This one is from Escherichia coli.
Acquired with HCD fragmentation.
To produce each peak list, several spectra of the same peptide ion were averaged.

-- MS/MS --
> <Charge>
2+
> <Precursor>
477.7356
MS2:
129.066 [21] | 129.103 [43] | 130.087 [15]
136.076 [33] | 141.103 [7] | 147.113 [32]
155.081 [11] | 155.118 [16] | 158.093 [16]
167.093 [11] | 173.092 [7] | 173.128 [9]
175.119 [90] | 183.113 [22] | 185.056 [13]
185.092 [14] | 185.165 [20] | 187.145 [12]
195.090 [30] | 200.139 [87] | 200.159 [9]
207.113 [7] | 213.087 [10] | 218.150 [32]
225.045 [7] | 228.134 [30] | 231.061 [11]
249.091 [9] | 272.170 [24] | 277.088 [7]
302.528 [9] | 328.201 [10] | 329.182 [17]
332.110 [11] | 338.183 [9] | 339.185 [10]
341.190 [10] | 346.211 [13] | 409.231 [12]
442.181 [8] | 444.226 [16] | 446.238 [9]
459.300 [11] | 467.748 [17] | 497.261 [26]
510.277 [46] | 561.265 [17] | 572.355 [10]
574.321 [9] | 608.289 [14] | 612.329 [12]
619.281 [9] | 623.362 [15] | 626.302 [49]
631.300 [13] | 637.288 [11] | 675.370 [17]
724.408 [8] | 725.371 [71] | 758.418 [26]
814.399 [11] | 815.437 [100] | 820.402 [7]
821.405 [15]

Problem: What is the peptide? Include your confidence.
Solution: DDTLTHPR
Certainty: 0.99
Alternatives: nothing close

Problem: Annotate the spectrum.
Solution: y1 = 175.119, y2 = 272.170, y3 = 409.231, y4 = 510.277, y5 = 623.362, y6 = 724.408, b2 = 231.061, b3 = 332.110, y1-NH3 = 158.093

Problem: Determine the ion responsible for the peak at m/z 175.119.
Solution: At m/z 175.119: y1, corresponding to the last residue (R), charge 1+.

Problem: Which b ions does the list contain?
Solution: b2 and b3.